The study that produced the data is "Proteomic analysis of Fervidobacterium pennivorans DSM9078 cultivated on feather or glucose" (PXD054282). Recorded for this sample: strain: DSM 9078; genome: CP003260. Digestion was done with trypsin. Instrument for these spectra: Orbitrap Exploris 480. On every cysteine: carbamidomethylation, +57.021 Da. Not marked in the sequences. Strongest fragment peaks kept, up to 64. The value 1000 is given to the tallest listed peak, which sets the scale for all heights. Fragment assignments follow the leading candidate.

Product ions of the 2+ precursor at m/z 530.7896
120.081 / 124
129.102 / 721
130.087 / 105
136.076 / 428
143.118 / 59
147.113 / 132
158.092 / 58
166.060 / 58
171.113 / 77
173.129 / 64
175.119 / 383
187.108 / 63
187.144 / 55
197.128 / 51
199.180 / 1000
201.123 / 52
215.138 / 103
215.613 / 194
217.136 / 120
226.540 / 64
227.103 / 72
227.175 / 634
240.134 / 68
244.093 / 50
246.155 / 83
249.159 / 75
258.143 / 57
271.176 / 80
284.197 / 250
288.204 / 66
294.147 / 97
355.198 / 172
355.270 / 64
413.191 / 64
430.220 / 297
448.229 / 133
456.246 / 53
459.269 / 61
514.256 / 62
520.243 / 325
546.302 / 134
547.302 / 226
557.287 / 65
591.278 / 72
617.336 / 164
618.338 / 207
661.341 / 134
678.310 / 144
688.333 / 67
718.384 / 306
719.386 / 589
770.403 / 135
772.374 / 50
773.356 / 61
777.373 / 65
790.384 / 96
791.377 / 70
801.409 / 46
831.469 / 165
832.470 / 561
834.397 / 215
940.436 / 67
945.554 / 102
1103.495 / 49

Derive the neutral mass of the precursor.
1059.565 Da, where the mass equals 2 times (m/z − 1.00728).

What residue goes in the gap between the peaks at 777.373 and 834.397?
Delta = 57.024; match: glycine (G) (residue mass 57.021).

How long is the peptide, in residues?
It has 10 residues.

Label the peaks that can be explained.
a2+ 199.180
b2+ 227.175
y4+ 520.243
b3+ 284.197
y8+ 834.397
int(PEK) 355.198
y6+ 678.310
y8-CH4SO+ 770.403
y2+ 294.147
y5+ 591.278
int(VSA-H2O) 240.134
y7+ 777.373
int(VSA) 258.143
y4-CH4SO+ 456.246

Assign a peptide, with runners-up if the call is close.
LLGVSAPEKM(+15.99), 99%
Further peaks fit a co-eluting peptide: ILITASGGAVR/2 at m/z 529.32, with y1+ 175.119, y5+ 459.269, y7+ 617.336, y8+ 718.384, y9+ 831.469